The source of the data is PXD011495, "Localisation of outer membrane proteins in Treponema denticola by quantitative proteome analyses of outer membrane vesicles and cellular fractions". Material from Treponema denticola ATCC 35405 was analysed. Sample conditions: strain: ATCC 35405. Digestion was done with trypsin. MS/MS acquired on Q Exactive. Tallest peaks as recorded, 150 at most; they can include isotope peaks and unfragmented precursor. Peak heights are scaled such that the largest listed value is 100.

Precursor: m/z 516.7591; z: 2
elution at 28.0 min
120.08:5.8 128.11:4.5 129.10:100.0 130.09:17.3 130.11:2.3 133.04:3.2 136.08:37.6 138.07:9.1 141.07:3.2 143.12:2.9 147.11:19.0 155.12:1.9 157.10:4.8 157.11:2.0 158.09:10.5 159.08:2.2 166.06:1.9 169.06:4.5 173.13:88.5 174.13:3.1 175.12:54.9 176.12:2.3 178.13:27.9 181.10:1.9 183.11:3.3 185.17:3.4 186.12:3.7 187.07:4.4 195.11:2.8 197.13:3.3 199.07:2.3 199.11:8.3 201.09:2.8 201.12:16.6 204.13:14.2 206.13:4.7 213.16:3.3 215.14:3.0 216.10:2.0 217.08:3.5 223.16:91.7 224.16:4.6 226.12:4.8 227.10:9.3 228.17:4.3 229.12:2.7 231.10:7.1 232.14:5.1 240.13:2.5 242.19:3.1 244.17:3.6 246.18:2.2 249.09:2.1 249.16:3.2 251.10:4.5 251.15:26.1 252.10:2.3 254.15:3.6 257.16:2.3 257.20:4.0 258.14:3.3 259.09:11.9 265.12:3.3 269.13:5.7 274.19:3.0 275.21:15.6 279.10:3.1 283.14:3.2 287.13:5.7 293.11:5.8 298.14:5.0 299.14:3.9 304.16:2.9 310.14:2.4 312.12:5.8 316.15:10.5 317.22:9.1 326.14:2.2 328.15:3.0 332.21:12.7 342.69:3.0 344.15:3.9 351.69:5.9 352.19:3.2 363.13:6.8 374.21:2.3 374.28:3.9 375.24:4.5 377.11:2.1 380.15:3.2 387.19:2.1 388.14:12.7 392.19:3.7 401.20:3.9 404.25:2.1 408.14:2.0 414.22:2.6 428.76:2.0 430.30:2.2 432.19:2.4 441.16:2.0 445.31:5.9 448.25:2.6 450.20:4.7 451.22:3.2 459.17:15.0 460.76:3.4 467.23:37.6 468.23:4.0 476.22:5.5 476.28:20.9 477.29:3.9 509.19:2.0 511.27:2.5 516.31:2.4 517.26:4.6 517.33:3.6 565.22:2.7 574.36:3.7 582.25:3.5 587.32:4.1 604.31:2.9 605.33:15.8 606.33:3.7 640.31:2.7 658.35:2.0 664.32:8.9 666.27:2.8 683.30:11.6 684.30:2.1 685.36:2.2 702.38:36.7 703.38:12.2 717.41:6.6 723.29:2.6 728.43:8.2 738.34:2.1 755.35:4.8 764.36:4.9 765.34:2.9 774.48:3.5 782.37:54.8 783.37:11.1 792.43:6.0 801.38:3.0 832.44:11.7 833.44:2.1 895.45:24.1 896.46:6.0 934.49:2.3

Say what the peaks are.
m/z 136.08: Imm-Y
m/z 157.11: y1-H2O
m/z 158.09: y1-NH3
m/z 175.12: y1
m/z 176.12: y1 isotope
m/z 223.16: a2
m/z 224.16: a2 isotope
m/z 251.15: b2
m/z 287.13: y2-NH3
m/z 298.14: internal VTD-H2O
m/z 304.16: y2
m/z 316.15: internal VTD
m/z 332.21: b3-H2O
m/z 380.15: internal TDY
m/z 408.14: internal DYE
m/z 450.20: y3-NH3
m/z 467.23: y3
m/z 468.23: y3 isotope
m/z 509.19: internal TDYE
m/z 565.22: y4-NH3
m/z 582.25: y4
m/z 666.27: y5-NH3
m/z 683.30: y5
m/z 764.36: y6-H2O
m/z 765.34: y6-NH3
m/z 782.37: y6
m/z 783.37: y6 isotope
m/z 895.45: y7
m/z 896.46: y7 isotope

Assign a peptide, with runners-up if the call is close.
1) HIVTDYER (confidence 0.99)
Further peaks fit a co-eluting peptide: LKNTM(ox)IIGK/2 at m/z 517.31, with y1 147.11, y2 204.13, b2 242.19, y3 317.22, y4 430.30, b5 604.31, y7 792.43